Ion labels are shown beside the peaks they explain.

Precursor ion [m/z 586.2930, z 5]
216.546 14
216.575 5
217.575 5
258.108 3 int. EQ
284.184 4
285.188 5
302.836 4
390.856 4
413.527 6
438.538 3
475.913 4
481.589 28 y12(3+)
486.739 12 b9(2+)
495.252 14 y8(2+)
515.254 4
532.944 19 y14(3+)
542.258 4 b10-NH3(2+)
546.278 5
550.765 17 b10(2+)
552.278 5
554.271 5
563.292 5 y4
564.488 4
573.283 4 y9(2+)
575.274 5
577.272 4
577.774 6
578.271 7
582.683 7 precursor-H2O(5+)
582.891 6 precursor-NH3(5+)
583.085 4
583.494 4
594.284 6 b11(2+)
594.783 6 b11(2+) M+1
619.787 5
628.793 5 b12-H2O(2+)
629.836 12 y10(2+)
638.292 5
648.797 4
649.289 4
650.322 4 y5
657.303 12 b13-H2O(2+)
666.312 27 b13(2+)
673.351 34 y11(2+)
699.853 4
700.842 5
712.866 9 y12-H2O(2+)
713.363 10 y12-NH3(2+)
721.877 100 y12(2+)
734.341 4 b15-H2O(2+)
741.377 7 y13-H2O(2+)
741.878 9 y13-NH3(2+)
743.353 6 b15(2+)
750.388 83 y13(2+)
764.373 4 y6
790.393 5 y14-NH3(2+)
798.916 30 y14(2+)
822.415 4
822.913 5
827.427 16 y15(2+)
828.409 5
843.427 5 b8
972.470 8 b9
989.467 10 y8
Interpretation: AAKERESAEQSSGPGPSLRPQNSTTWR
Probability: 99%
Modified residues: none; Formula: C121H195N41O44; Theoretical neutral mass: 2926.4282 Da; Order not shown by the fragments: A1-A8, P20-Q21, T24-R27

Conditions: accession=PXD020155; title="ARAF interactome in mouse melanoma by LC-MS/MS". Taxon: Mus musculus. The sample: strain: NRAS-mutated mouse melanoma cells; material: cultured melanoma cells; medium: HAM F-12 with 10% fetal bovine serum; extract: anti-ARAF immunoprecipitation, on-bead tryptic digest. The proteins were cleaved with trypsin. The instrument in this experiment was Q Exactive HF-X; ions were fragmented by HCD.